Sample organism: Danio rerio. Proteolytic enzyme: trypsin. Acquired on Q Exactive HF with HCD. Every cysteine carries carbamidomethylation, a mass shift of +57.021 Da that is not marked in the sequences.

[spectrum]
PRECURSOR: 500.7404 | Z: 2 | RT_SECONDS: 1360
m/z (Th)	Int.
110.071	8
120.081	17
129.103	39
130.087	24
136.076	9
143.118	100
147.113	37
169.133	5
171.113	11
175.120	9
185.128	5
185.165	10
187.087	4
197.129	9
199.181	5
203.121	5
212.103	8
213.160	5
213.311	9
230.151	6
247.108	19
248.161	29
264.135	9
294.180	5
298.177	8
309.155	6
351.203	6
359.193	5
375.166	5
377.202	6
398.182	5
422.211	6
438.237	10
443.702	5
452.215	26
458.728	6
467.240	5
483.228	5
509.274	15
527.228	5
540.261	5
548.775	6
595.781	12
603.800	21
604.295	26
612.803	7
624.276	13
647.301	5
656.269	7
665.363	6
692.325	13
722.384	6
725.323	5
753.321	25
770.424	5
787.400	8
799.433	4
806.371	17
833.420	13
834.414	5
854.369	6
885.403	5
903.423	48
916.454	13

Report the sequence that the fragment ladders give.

The precursor sits at m/z 500.7404 with charge 2+, so the neutral mass is 999.466 Da.

y-ion ladder, read starting at the C-terminus, from H2O plus a proton (19.018):
y1 147.113: +128.095 = K
y2 248.161: +101.048 = T
y3 377.202: +129.041 = E
y5 692.325: +315.123 = a gap that fits E + W (order open)
y6 806.371: +114.046 = N
y7 903.423: +97.052 = P
What is left from the last y ion to MH+: 97.05 = P

b ladder, starting at 1.007 for a proton, read from the N-terminus:
b ion 309.155: +308.148 = a stretch that the mass alone does not identify
b ion 624.276: +315.121 = a gap that fits E + W (order open)
b ion 753.321: +129.045 = E
b ion 854.369: +101.048 = T
Whole peptide (MH+, less water) minus the last b ion: 128.09 = K

Combined: PPN[gap 315.121]ETK. These steps give only the mass of each gap.

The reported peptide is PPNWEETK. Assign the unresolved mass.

315.121 Da is WE, whose residues add up to 315.122.
The whole peptide comes to 999.466 Da, against 999.466 measured.

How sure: confident
Peaks accounted for: y1-H2O = 129.10, y1-NH3 = 130.09, y1 = 147.11, y2-H2O = 230.15, y2 = 248.16, b3 = 309.16, y3-H2O = 359.19, y3 = 377.20, int. PNW = 398.18, y7-NH3(2+) = 443.70, y7(2+) = 452.22, int. PNWE = 527.23, b5 = 624.28, int. PNWEE = 656.27, y5 = 692.33, a6 = 725.32, b6 = 753.32, y6 = 806.37, b7 = 854.37, y7-H2O = 885.40, y7 = 903.42